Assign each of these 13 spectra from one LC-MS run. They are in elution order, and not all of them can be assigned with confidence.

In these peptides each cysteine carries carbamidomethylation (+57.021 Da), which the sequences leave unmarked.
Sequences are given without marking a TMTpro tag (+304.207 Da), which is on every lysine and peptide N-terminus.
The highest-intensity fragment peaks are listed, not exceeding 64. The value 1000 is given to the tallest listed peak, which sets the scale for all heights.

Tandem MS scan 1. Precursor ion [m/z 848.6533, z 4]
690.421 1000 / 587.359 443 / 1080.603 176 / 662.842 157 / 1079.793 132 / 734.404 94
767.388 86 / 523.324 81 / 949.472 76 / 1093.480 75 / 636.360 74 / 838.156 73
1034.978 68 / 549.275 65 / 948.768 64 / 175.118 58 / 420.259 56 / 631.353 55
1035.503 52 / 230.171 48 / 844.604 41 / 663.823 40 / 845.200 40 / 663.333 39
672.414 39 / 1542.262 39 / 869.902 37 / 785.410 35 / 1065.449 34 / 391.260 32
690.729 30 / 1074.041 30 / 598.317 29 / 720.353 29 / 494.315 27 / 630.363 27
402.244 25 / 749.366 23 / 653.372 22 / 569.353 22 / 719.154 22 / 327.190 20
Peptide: no confident match

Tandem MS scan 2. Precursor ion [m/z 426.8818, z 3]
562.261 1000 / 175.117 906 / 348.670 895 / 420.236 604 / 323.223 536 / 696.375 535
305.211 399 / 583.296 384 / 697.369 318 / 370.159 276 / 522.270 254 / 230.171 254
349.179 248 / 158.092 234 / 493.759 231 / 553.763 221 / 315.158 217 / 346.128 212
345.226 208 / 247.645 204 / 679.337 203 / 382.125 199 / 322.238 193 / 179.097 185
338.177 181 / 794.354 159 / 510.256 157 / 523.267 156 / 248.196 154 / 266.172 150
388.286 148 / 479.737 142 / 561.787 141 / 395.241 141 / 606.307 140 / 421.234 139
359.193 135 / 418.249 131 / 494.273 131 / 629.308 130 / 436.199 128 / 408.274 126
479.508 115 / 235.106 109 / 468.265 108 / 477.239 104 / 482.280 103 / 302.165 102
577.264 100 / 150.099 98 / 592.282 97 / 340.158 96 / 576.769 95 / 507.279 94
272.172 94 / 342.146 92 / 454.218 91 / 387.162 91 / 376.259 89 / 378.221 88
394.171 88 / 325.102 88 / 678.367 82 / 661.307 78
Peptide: unknown

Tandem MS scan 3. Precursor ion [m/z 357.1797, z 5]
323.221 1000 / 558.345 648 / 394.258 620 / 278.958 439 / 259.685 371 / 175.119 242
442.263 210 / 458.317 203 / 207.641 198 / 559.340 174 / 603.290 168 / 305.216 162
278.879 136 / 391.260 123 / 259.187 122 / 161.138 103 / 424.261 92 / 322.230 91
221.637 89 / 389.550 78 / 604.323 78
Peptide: unassigned

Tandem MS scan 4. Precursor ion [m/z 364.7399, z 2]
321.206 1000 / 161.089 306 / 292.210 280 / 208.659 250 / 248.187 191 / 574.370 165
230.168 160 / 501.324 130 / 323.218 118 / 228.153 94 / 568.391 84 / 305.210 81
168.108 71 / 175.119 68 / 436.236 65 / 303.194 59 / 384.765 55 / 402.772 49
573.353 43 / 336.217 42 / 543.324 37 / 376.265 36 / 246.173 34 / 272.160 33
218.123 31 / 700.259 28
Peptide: unassigned

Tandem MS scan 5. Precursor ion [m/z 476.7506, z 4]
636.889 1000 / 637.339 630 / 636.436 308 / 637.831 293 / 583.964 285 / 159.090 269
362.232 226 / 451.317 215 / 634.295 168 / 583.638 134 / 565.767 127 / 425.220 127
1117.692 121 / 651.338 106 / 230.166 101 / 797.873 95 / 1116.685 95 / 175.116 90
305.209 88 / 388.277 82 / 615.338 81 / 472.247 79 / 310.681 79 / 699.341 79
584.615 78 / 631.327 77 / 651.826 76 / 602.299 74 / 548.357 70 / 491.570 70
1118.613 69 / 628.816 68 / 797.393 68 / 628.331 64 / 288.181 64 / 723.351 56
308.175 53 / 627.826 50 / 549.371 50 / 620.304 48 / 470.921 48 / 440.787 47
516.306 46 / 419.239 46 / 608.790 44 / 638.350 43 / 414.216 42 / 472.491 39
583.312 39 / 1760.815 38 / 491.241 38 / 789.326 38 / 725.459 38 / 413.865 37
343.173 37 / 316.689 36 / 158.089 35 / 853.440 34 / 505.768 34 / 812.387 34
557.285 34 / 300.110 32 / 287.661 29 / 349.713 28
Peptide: GPGDGGNRDHWK
Certainty: leaning
Peak annotations: 451.317 = y1, 637.339 = y8 2+, 425.220 = y8 3+, 723.351 = y10 2+, 362.232 = b1, 516.306 = b3, 631.327 = b4, 565.767 = b9 2+, 634.295 = b10 2+, 310.681 = y2-NH3 2+, 628.331 = y8-H2O 2+, 628.816 = y8-NH3 2+, 472.247 = precursor-H2O 4+, 472.491 = precursor-NH3 4+, 159.090 = imm(W), 305.209 = cleaved tag

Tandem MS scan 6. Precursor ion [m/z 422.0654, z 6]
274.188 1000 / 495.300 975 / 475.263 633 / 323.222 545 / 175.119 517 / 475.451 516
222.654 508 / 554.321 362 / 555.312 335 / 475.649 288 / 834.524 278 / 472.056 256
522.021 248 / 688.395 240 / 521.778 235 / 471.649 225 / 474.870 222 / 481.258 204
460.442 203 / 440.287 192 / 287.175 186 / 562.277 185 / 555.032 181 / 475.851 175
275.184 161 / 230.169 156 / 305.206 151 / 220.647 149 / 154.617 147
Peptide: no peptide assigned

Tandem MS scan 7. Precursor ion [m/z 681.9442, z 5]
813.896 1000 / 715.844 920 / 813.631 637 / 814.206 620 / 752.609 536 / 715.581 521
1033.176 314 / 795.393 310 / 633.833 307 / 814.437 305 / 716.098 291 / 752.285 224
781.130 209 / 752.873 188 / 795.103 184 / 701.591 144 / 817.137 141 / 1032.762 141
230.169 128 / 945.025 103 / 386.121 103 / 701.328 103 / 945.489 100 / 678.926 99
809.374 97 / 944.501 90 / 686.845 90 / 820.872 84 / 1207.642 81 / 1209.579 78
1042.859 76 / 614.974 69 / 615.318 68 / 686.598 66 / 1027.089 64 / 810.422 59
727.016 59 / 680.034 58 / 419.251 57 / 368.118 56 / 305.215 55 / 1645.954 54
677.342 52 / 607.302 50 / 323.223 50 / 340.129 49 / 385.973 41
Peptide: none found

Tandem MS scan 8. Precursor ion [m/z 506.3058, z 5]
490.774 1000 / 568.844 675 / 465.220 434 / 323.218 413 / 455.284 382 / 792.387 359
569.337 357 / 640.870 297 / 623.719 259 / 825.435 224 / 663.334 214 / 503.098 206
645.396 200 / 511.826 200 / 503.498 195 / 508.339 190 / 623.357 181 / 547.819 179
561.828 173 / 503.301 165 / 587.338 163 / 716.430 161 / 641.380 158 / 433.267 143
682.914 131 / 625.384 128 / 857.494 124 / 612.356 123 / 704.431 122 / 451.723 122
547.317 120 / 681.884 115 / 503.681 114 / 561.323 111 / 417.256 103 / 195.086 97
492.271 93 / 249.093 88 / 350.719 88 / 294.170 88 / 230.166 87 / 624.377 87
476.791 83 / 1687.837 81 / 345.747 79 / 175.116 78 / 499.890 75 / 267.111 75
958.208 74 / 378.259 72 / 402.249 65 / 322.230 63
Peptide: not identified

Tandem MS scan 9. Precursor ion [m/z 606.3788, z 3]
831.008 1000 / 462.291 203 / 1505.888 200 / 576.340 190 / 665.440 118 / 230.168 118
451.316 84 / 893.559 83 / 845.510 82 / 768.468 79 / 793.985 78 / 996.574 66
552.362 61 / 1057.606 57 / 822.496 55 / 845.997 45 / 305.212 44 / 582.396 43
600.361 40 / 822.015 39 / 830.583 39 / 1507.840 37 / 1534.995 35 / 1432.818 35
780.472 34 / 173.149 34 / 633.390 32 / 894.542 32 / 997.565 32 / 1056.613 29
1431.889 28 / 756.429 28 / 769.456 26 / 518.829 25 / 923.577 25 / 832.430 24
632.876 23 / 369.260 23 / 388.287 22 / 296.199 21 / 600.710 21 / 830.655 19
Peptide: KEGLASATK
Certainty: tentative
Peak annotations: 451.316 = y1, 552.362 = y2, 894.542 = y6, 369.260 = b1 2+, 923.577 = b3, 462.291 = b3 2+, 518.829 = b4 2+, 633.390 = b7 2+, 600.710 = precursor-NH3 3+, 305.212 = cleaved tag

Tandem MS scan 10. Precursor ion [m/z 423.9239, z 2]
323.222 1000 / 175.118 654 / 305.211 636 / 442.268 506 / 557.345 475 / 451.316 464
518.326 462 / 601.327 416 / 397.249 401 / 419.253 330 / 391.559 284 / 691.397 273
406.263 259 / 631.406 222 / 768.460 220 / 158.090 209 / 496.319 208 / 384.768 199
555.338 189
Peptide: unknown

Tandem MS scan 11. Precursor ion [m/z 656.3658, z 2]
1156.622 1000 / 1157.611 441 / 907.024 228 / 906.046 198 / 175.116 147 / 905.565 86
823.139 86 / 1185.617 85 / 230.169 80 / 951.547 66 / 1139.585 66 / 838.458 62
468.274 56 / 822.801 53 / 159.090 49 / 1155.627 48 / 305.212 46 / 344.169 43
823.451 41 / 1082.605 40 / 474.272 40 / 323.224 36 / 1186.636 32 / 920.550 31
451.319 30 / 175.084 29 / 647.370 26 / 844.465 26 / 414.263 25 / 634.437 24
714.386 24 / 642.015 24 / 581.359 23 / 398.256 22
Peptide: YIQELWR
Certainty: leaning
Peak annotations: 175.116 = y1, 844.465 = y6, 468.274 = b1, 581.359 = b2, 838.458 = b4, 951.547 = b5, 344.169 = y2-NH3, 647.370 = precursor-H2O 2+, 159.090 = imm(W), 305.212 = cleaved tag

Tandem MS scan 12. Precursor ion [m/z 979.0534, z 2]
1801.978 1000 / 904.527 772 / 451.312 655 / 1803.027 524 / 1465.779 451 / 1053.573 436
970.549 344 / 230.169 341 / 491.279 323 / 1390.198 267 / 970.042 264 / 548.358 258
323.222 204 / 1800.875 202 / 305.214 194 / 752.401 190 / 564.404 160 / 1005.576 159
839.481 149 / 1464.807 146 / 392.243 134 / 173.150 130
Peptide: SVNFSLTPNEIK
Certainty: fairly confident
Elemental formula: C76[13C]14H147N17[15N]4O26; Backbone bonds with an ion: 5 of 11
Peak annotations: 451.312 = y1, 564.404 = y2, 904.527 = y5, 1005.576 = y6, 392.243 = b1, 1053.573 = b7, 970.042 = precursor-H2O 2+, 970.549 = precursor-NH3 2+

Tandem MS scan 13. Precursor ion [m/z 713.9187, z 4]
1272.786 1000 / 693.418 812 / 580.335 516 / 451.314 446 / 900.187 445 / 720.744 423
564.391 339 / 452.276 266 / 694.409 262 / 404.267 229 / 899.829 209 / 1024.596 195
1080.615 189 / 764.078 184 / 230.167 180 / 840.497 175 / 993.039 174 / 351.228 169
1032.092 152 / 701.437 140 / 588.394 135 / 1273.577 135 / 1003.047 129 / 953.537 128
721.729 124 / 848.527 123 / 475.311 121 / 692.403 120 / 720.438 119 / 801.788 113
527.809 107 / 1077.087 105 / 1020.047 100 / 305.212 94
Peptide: unassigned

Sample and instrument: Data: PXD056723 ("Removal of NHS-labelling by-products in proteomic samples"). Organisms in this study: Homo sapiens and Bos taurus. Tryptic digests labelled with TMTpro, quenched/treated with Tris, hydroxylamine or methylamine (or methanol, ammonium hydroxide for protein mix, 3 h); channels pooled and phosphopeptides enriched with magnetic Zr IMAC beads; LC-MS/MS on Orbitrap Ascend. The sample: strain: Expi293; material: cell line tryptic peptides; treatment: Tris quench. The protease here was trypsin. Fragment spectra were generated by HCD and measured on Orbitrap Ascend.